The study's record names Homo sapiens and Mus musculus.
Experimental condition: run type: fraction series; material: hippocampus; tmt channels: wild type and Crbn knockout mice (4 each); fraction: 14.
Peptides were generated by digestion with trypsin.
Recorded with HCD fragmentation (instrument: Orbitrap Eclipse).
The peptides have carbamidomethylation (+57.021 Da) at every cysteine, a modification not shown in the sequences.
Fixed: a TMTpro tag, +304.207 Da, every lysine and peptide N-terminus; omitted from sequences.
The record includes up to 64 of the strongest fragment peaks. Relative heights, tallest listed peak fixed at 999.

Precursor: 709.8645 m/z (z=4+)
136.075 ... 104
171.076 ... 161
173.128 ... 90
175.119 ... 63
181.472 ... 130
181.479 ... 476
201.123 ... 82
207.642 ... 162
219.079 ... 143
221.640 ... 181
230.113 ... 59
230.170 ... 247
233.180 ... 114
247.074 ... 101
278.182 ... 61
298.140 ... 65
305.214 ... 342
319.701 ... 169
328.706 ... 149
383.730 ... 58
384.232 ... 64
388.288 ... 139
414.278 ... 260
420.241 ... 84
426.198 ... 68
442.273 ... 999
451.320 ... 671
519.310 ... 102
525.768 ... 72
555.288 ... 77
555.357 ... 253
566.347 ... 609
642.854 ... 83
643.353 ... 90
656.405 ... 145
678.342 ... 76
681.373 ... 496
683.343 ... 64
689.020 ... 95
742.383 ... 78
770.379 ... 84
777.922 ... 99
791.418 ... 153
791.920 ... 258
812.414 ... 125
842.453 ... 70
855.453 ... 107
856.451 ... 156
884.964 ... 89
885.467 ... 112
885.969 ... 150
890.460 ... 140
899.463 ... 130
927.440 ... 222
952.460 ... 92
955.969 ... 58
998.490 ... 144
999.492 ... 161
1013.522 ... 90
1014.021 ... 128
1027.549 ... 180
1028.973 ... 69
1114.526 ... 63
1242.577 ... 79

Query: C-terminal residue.
Lysine [K].

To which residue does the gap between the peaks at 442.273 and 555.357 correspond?
A residue mass of 113.084, that of leucine or isoleucine (L/I), matches the observed gap of 113.084.

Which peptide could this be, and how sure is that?
HLTQQDTRPAEQSLDMDDK
Confidence: firm, 99%

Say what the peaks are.
173.13 [int. SL-28], 201.12 [int. SL], 219.08 [int. DM-28], 221.64 [b1^2], 230.11 [int. TQ], 247.07 [int. DM], 278.18 [b2^2], 298.14 [int. PAE], 305.21 [intact tag], 319.70 [b3-18^2], 328.71 [b3^2], 383.73 [b4-18^2], 414.28 [a1], 426.20 [int. PAEQ], 442.27 [b1], 451.32 [y1], 555.36 [b2], 566.35 [y2], 642.85 [b8^2], 643.35 [b8^2 iso1], 656.41 [b3], 681.37 [y3], 791.42 [b11^2], 791.92 [b11^2 iso1], 812.41 [y4], 855.45 [b12^2], 927.44 [y5], 1027.55 [b6]

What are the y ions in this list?
y1, y2, y3, y4 and y5.

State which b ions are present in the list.
b1, b2, b3, b6, b8, b11 and b12.

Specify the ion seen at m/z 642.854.
m/z 642.854 is due to b8^2, that is, the first 8 residues (HLTQQDTR), charge 2+.